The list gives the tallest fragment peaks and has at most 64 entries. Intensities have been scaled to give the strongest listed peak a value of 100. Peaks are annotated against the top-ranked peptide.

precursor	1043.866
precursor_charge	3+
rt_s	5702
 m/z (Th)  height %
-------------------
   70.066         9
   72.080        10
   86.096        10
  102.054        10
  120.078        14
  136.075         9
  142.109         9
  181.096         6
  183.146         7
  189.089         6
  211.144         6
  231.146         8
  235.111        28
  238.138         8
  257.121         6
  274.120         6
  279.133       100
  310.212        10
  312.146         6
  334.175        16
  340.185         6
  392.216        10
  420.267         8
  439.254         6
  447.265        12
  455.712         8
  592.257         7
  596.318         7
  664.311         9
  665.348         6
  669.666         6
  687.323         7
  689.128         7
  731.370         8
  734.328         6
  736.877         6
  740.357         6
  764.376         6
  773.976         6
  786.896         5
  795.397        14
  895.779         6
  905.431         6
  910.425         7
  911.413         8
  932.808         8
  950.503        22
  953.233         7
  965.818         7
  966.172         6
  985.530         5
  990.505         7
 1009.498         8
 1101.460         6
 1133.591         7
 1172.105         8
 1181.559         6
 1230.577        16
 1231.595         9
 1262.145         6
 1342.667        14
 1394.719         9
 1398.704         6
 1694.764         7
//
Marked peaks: {"y7": 795.397, "y8 +D": 910.425, "y8++": 455.712, "y9 +V": 1009.498, "y13++": 731.370, "y17++": 950.503, "y21++": 1133.591, "y23++ +QE": 1262.145, "y25++ +IC(+57.02)": 1398.704, "y25+++": 932.808, "b2 +YA": 235.111, "b3 +V": 334.175, "b4 +I": 447.265, "b11": 1230.577, "y14-H2O++": 786.896, "int(LVP)": 310.212, "int(PEI)": 340.185, "int(PIVE)": 439.254, "int(PIVEPE)": 665.348, "Imm-P": 70.066, "Imm-V": 72.080, "Imm-L/I": 86.096, "Imm-E": 102.054, "Imm-Y": 136.075}
Proposed peptides:
* YAVIC(+57.02)QEN(-17.03)GLVPIVEPEILVDGPHDIEK: 30%
* YAVIC(+57.02)Q(-17.03)ENGLVPIVEPEILVDGPHDIEK: 5%

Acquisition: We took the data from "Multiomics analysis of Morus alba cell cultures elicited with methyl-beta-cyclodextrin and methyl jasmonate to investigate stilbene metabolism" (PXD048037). Derived from Morus alba. Recorded for this sample: material: suspension culture cells; extract: total protein, phenol extraction, tryptic digest; time: 72 h. Protein cleavage by trypsin. These are CID spectra acquired on 6550 iFunnel Q-TOF LC/MS.